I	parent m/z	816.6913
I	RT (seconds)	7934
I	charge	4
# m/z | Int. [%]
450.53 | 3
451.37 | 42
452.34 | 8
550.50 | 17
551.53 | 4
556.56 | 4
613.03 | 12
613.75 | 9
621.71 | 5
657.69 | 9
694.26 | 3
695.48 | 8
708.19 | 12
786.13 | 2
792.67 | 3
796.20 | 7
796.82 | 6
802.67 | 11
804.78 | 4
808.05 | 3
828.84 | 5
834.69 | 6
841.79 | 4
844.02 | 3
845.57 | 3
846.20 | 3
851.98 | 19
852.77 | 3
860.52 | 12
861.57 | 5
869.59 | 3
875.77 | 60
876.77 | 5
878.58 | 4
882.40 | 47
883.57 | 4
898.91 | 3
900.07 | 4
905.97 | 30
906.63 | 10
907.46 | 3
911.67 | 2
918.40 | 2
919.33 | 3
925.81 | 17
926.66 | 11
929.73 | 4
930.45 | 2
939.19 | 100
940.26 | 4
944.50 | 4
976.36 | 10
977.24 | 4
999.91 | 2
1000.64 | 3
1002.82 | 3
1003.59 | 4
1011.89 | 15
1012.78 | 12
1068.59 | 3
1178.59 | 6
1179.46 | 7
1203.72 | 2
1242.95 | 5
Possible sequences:
1. [TMTpro]-IIEEAPATIATPAVFEHMEQC[Carbamidomethyl]AVK[TMTpro] | 90%
Formula: C133[13C]14H237N31[15N]4O43S2
Calculated mass: 3262.7227 Da
Error: +4.1 ppm
Explained intensity: 28%
Cleavages seen: 6 of 23
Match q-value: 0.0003
From protein: Acetyl-CoA carboxylase 1 (ACACA, Q13085)
Location: 387-410
Marked peaks:
  451.37 y1
  905.97 b15-H2O++ or y22-H2O+++
  925.81 y13++
  550.50 y2
  1011.89 y15++
  860.52 b5
  708.19 b11++
  976.36 y14++
  657.69 b10++
  452.34 y1 iso1
  861.57 b5 iso1
  551.53 y2 iso1

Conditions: Sample: Homo sapiens. The sample: strain: Ramos; material: cells. Peptides were produced with trypsin as the protease. The experiment used CID for fragmentation. Fragment masses are of low resolution, good to about 0.5 m/z.